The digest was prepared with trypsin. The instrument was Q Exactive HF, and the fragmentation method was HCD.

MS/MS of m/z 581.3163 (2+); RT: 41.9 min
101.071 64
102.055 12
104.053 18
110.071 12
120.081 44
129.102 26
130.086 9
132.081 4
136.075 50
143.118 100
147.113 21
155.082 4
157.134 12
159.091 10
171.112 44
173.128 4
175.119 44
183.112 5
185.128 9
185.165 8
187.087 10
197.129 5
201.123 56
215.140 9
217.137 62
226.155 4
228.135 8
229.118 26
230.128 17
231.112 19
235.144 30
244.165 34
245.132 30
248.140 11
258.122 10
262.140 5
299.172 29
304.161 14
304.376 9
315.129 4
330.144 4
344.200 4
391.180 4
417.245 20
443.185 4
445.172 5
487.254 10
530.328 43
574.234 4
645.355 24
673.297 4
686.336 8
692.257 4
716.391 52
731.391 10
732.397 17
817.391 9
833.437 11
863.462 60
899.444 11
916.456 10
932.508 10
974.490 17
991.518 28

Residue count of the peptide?
It has 10 residues.

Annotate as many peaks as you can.
y1 +R at 175.119; y2 +E at 304.161; y3 +L at 417.245; y4 +L at 530.328; y5 +D at 645.355; y6 +A at 716.391; y7 +F at 863.462; y8 +Q at 991.518; b2 +AV at 171.112; b3 +Q at 299.172; y8-NH3 at 974.490; y8-H2O 2+ at 487.254; a2 at 143.118; DL-CO internal at 201.123; VQ internal at 228.135; DL internal at 229.118; imm(Q) at 101.071; imm(E) at 102.055; imm(F) at 120.081

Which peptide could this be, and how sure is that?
{"AVQFADLLER": "99%"}

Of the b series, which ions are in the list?
b2 and b3.

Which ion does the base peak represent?
m/z 143.118 corresponds to a2, i.e. the first 2 residues (AV), charge 1+, minus CO.

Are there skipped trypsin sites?
None were missed.

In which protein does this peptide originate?
Dual-specificity kinase (PCOR1329_LOCUS48892, A0ABN9UIP5, Prorocentrum cordatum), residues 81 to 90.